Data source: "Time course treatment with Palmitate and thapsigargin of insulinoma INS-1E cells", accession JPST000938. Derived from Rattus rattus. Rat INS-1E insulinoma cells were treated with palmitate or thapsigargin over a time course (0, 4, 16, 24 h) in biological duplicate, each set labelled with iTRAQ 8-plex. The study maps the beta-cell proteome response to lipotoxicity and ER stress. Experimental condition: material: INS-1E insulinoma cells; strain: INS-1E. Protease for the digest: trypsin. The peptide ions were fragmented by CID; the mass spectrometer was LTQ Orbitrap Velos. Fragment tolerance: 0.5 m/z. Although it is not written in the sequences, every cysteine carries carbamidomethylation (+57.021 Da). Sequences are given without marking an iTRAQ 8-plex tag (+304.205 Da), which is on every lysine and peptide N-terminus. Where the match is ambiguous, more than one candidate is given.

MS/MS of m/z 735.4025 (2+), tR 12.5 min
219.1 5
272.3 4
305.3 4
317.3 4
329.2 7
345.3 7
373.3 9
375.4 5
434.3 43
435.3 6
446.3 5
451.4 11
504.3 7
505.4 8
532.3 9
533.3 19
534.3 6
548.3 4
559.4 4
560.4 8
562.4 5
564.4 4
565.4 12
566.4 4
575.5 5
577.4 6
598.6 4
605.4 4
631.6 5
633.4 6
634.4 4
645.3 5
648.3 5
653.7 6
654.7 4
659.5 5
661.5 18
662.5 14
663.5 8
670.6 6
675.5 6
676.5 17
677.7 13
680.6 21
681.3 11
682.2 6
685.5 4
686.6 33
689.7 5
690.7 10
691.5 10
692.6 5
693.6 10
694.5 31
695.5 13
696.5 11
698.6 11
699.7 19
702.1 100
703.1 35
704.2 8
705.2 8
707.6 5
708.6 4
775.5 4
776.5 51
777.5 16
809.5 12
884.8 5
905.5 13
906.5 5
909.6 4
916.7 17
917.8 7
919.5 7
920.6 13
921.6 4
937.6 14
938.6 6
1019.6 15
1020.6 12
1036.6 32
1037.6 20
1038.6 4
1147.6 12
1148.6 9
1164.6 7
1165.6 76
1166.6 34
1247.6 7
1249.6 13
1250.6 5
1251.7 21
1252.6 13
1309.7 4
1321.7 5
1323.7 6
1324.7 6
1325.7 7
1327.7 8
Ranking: {"EVQDENK": "99%"}
Modified residues: only the fixed ones
Molecular formula: C48[13C]14H104N16[15N]2O22
Matched intensity: 35%
Protein match: Kinectin 1 (Ktn1, A0A8I6A4W2)
Residues: 940-946
Residues the ladder does not order: none
Assignments:
* 434.3 = b1
* 435.3 = b1 isotope
* 451.4 = y1
* 505.4 = a2
* 533.3 = b2
* 534.3 = b2 isotope
* 565.4 = y2
* 566.4 = y2 isotope
* 633.4 = a3
* 661.5 = b3
* 676.5 = y3-H2O
* 694.5 = y3
* 695.5 = y3 isotope
* 776.5 = b4
* 777.5 = b4 isotope
* 809.5 = y4
* 905.5 = b5
* 906.5 = b5 isotope
* 919.5 = y5-H2O
* 920.6 = y5-NH3
* 921.6 = y5-NH3 isotope
* 937.6 = y5
* 938.6 = y5 isotope
* 1019.6 = b6
* 1020.6 = b6 isotope
* 1036.6 = y6
* 1037.6 = y6 isotope